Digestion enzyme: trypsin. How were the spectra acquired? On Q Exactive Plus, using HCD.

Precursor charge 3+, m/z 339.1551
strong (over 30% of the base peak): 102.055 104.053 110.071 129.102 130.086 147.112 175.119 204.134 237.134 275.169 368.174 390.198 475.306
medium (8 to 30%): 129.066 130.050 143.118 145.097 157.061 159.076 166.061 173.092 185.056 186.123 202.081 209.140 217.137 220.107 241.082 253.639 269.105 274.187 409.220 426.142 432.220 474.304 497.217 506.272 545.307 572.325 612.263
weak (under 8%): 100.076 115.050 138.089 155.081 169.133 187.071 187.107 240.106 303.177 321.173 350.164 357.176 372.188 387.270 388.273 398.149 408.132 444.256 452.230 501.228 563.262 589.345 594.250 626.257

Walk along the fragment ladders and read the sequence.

The neutral mass of the precursor (m/z 339.1551, 3+) is 1014.443 Da.

y ions in order from the C-terminus, measured from water plus a proton (19.018):
y1 147.112: +128.094 = K
y2 204.134: +57.022 = G
y3 275.169: +71.035 = A
y4 390.198: +115.029 = D
Step from the last y ion to MH+: 625.25 = residues left unassigned

b series from the N-terminal end, starting value H+ (1.007):
b2 237.134: +236.127 = possibly H + V
b3 368.174: +131.040 = M
b4 497.217: +129.043 = E
b5 626.257: +129.040 = E

These singly charged ions give only part of the sequence: [236.127 Da]MEEDAGK.

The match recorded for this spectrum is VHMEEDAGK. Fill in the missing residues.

The gap of 236.127 is VH, calculated 236.127.
The peptide's calculated mass is 1014.444 Da.

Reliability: 99%
Explained peaks: 102.055 (Imm-E); 104.053 (Imm-M); 110.071 (Imm-H); 129.066 (AG internal); 129.102 (y1-H2O); 130.086 (y1-NH3); 138.089 (y3++); 147.112 (y1); 159.076 (DA-CO internal); 186.123 (y2-H2O); 187.071 (DA internal); 187.107 (y2-NH3); 204.134 (y2); 209.140 (a2); 237.134 (b2); 240.106 (b4-H2O++); 269.105 (HM internal); 275.169 (y3); 350.164 (b3-H2O); 368.174 (b3); 372.188 (y4-H2O); 390.198 (y4); 398.149 (HME internal); 497.217 (b4); 501.228 (y5-H2O); 626.257 (b5)